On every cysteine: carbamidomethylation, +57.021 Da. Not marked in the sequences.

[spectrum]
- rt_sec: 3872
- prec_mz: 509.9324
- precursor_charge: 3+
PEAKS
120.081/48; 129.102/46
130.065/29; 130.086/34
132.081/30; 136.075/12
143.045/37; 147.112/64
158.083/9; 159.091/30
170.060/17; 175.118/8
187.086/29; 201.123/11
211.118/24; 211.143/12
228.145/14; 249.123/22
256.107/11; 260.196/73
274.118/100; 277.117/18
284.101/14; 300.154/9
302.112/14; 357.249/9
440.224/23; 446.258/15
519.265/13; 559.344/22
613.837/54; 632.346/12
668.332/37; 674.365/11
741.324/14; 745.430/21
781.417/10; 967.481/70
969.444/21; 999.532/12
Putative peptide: DWARPDLDLADLK (99%)
Modified residues: none | Molecular formula: C68H106N18O22 | Monoisotopic mass: 1526.7729 Da | Error: +1.6 ppm | Bonds covered: 8 of 12 | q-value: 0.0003 | Source protein: Nesprin-1-like (LOC116308019, A0A6P8J3K3) | Stretches of unproven order: D1-W2, A3-R4, P5-D6, A10-D11
Fragment annotation: 274.118 is a2; 260.196 is y2; 147.112 is y1; 613.837 is y11^2+; 129.102 is y1-H2O; 130.086 is y1-NH3; 159.091 is imm(W); 440.224 is internal ARPD; 559.344 is y5; 969.444 is b8; 446.258 is y4; 741.324 is b6; 284.101 is b2-H2O; 228.145 is internal AR; 302.112 is b2; 999.532 is y9; 674.365 is y6; 300.154 is internal DLA

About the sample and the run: Taxonomy: Actinia fragacea. Protease: trypsin. The data come from Q Exactive HF.